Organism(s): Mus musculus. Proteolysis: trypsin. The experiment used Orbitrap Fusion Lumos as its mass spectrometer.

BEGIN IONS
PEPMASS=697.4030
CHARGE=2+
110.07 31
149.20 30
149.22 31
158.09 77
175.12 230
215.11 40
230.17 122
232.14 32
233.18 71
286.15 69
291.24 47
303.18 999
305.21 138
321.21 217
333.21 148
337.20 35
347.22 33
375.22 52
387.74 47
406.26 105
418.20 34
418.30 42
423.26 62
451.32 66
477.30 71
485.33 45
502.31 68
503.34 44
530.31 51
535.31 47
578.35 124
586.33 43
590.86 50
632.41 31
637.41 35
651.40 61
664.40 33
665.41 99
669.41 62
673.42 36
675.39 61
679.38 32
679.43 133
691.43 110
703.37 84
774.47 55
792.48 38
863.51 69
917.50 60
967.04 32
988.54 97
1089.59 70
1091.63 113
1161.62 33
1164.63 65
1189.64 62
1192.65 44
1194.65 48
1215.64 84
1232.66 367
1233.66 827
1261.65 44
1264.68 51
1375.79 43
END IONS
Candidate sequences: {"(tmtpro)-TATITALDAGR": 0.99}
Monoisotopic mass: 1392.7897 Da
Matched intensity: 41%
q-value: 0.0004
Identified fragments: 175.12 is y1; 232.14 is y2; 303.18 is y3; 418.20 is y4; 703.37 is y7; 917.50 is y9; 988.54 is y10; 406.26 is b1; 477.30 is b2; 578.35 is b3; 691.43 is b4; 792.48 is b5; 863.51 is b6; 1091.63 is b8; 158.09 is y1-NH3; 215.11 is y2-NH3; 286.15 is y3-NH3; 673.42 is b4-H2O; 774.47 is b5-H2O; 305.21 is cleaved tag